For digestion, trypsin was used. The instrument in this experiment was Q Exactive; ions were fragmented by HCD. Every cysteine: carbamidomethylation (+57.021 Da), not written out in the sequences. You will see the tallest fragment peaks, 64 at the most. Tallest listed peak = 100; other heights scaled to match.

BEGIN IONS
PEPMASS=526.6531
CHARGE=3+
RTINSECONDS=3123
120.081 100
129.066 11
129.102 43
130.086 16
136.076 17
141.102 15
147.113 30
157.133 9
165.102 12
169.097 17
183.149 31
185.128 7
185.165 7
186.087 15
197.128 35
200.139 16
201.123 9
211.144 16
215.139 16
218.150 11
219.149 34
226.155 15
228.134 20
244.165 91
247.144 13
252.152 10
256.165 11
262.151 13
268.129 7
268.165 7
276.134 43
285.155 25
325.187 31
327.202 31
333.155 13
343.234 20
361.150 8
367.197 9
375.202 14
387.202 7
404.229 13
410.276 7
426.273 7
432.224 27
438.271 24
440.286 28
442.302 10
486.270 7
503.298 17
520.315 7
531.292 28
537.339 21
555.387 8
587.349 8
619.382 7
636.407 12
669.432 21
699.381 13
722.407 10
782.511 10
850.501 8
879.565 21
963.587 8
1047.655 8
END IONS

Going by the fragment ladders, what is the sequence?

The precursor appears at m/z 526.6531 with charge 3+; its neutral mass is 1576.937 Da.

y ladder as read from the C-terminus, with water plus a proton (19.018) as the base:
y1 147.113: +128.095 = K
y2 244.165: +97.052 = P
y3 343.234: +99.069 = V
y4 442.302: +99.068 = V
y5 555.387: +113.085 = L/I
y6 669.432: +114.045 = N
y7 782.511: +113.079 = L/I
y8 879.565: +97.054 = P
y10 1047.655: +168.090 = tentatively A + P, order unknown
Going from the last y ion to the whole peptide (MH+): 530.29 = residues left unassigned

b series, read from the N-terminus, beginning at a proton (1.007):
b2 247.144: +246.137 = tentatively F + V, order unknown
b3 375.202: +128.058 = Q
b4 432.224: +57.022 = G
b5 531.292: +99.068 = V
b7 699.381: +168.089 = tentatively A + P, order unknown

So far the sequence reads <gap 246.137>QGV<gap 168.089>PLNLVVPK, with masses in place of the unread parts. L stands for leucine or isoleucine, which have the same mass.

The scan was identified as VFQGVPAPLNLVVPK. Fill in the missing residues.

VF weighs 246.137, for the gap of 246.137.
PA weighs 168.090, for the gap of 168.089.
The peptide's calculated mass is 1576.934 Da.

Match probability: 99%
Fragment ions: y1+ +K at 147.113, y2+ +P at 244.165, y3+ +V at 343.234, y4+ +V at 442.302, y5+ +L at 555.387, y6+ +N at 669.432, y7+ +L at 782.511, y8+ +P at 879.565, y8++ at 440.286, y10+ +PA at 1047.655, b2+ +VF at 247.144, b3+ +Q at 375.202, b4+ +G at 432.224, b5+ +V at 531.292, b7+ +PA at 699.381, y1-H2O+ at 129.102, y1-NH3+ at 130.086, y2-H2O+ at 226.155, a2+ at 219.149, a4+ at 404.229, a5+ at 503.298, internal PA-CO at 141.102, internal PA at 169.097, internal PL-CO at 183.149, internal QG at 186.087, internal VP at 197.128, internal LN-CO at 200.139, internal PL at 211.144, internal LN at 228.134, internal VPA at 268.165, internal FQ at 276.134, internal QGV at 285.155, internal PLN at 325.187, internal NLV at 327.202, internal FQG at 333.155, internal NLVV at 426.273, internal PLNL at 438.271, internal PLNLV at 537.339, internal PLNLVV at 636.407, imm. F at 120.081